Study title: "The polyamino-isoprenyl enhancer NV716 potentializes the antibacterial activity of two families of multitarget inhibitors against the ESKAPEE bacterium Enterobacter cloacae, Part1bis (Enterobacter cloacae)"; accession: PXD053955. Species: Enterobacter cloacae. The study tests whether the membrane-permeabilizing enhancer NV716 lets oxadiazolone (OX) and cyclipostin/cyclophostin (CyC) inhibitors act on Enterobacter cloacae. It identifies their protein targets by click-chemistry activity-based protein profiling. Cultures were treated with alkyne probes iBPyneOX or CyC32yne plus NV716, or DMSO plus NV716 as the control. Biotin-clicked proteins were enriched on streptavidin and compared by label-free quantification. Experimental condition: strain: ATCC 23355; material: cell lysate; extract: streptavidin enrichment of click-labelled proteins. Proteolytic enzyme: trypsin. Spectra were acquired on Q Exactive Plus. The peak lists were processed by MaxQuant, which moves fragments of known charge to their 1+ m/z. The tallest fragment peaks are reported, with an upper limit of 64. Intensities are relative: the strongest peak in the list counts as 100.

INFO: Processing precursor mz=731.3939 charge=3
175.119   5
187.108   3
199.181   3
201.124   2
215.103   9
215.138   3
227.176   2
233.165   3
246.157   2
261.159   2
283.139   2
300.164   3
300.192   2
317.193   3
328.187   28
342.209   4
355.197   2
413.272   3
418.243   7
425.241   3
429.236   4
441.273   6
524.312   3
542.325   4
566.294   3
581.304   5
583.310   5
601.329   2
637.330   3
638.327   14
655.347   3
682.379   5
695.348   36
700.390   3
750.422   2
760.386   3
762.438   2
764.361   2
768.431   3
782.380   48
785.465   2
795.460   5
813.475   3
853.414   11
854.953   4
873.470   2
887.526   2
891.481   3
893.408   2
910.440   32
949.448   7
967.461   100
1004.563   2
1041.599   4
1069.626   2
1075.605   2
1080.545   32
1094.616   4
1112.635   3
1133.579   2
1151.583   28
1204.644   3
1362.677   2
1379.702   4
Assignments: 175.12 is y1, 187.11 is a2, 199.18 is int(II-CO), 215.10 is b2, 215.14 is int(IT), 227.18 is int(II), 246.16 is y2, 300.16 is y3-NH3, 300.19 is a3, 317.19 is y3, 328.19 is b3, 418.24 is y4, 441.27 is b4, 524.31 is b5-H2O, 542.33 is b5, 581.30 is y5, 638.33 is y6, 682.38 is b7-H2O, 695.35 is y7, 700.39 is b7, 782.38 is y8, 795.46 is b8-H2O, 813.48 is b8, 853.41 is y9, 893.41 is y10-NH3, 910.44 is y10, 949.45 is y11-H2O, 967.46 is y11, 1041.60 is b10, 1080.55 is y12, 1094.62 is b11-H2O, 1112.64 is b11, 1133.58 is y13-H2O, 1151.58 is y13, 1362.68 is y15-NH3, 1379.70 is y15
Best candidate: VDIITGTLGK(carb)ALGGASGGYTAAR, 90%
Modifications: carbamylation on K10 | Elemental formula: C94H158N28O32 | Intensity explained: 85% | Measured neutral mass: 2191.160 Da | Stretches of unproven order: V1-D2, G6-T7, G9-K10